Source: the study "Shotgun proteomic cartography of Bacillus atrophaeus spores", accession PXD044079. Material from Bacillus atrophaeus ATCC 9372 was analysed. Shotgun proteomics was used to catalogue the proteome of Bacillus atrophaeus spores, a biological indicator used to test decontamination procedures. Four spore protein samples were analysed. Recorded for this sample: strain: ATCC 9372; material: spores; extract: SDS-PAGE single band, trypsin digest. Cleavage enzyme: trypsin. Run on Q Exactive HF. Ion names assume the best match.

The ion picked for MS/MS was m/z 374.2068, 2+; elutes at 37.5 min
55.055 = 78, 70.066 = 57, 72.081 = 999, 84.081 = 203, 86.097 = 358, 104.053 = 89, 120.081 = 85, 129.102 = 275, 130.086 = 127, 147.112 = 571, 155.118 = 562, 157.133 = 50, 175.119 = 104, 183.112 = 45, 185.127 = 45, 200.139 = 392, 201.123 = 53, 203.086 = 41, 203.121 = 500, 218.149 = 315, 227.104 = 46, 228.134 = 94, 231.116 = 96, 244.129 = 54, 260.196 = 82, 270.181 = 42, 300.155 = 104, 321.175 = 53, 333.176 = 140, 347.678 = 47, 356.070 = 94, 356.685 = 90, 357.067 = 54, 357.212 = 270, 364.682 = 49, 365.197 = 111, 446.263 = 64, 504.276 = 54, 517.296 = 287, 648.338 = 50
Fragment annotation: 147.112 = y1 | 218.149 = y2 | 333.176 = y3 | 446.263 = y4 | 517.296 = y5 | 648.338 = y6 | 231.116 = b2 | 129.102 = y1-H2O | 130.086 = y1-NH3 | 200.139 = y2-H2O | 201.123 = y2-NH3 | 203.121 = a2 | 365.197 = precursor-H2O++ | 157.133 = int AL-CO | 185.127 = int AL | 203.086 = int MA | 300.155 = int ALD | 72.081 = imm V | 84.081 = imm K-NH3 | 86.097 = imm L/I | 104.053 = imm M
ID: VMALDAK
Confidence: 99%
Other possibilities: n/a
Chemical formula: C32H58N8O10S; Precursor mass error: -0.8 ppm; Share of listed intensity explained: 71%; Bonds covered: 6 of 6; Taxon: Bacillus atrophaeus; Precursor neutral mass: 746.399 Da